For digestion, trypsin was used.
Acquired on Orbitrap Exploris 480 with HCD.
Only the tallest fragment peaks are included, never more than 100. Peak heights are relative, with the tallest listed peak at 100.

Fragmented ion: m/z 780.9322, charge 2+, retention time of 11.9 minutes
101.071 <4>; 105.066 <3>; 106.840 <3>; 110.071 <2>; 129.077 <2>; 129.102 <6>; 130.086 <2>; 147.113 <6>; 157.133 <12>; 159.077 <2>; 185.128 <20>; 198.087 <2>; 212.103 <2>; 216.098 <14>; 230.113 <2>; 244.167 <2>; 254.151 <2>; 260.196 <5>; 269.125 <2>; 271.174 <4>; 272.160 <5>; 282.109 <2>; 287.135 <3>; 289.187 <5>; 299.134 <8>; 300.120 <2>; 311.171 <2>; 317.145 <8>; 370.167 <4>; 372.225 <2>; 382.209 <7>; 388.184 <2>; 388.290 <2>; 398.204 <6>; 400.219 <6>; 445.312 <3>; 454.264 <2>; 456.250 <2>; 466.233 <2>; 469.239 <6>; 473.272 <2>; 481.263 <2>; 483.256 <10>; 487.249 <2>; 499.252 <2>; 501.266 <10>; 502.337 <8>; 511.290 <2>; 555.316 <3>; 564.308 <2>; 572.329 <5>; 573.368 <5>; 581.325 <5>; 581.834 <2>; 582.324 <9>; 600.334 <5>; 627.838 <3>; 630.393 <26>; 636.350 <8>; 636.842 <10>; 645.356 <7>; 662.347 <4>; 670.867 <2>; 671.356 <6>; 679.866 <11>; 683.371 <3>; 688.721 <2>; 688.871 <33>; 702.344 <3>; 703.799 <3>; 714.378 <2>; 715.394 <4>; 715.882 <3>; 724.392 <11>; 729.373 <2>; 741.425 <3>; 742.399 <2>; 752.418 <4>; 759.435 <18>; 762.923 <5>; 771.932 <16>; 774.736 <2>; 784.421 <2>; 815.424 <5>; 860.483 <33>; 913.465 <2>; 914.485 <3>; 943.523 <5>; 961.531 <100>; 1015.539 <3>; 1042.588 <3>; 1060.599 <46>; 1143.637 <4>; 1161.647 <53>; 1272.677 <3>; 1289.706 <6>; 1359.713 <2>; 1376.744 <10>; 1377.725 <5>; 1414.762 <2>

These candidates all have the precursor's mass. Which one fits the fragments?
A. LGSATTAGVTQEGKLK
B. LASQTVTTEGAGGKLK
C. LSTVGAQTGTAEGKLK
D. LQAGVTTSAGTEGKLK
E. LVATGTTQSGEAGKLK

Choice B (LASQTVTTEGAGGKLK). Matching b and y ions: 6 for A, 24 for B, 7 for C, 6 for D and 6 for E.

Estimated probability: 99%
Fragment assignments: y10 at 961.53 | y12 at 1161.65 | y11 at 1060.60 | y14++ at 688.87 | y9 at 860.48 | y7 at 630.39 | b2 at 185.13 | y8 at 759.44 | p-H2O++ at 771.93 | internal SQ at 216.10 | a2 at 157.13 | y15++ at 724.39 | y14-H2O++ at 679.87 | y13-NH3++ at 636.84 | y14 at 1376.74 | b5 at 501.27 | b5-H2O at 483.26 | b6-H2O at 582.32 | y5 at 502.34 | internal SQT-H2O at 299.13 | internal SQT at 317.15 | y13-H2O++ at 636.35 | y13++ at 645.36 | b4-H2O at 382.21 | y1-H2O at 129.10 | b4 at 400.22 | y13 at 1289.71 | y1 at 147.11 | b3 at 272.16 | y10-H2O at 943.52 | b6 at 600.33 | y12++ at 581.33 | y2 at 260.20 | y6 at 573.37 | imm(Q) at 101.07 | y12-H2O at 1143.64 | y4 at 445.31 | y8-H2O at 741.43 | internal ASQ at 287.14 | y13-NH3 at 1272.68 | y15-NH3++ at 715.88 | b7-H2O at 683.37 | y11-H2O at 1042.59 | internal ASQT at 388.18 | b3-H2O at 254.15 | a4 at 372.23 | a5 at 473.27 | y3 at 388.29 | y14-NH3 at 1359.71 | internal SQ-H2O at 198.09 | b15 at 1414.76 | b9-H2O at 913.47 | internal AS at 159.08 | internal QT at 230.11 | a3 at 244.17 | b8-H2O at 784.42 | internal QT-H2O at 212.10 | internal ASQ-H2O at 269.13 | y1-NH3 at 130.09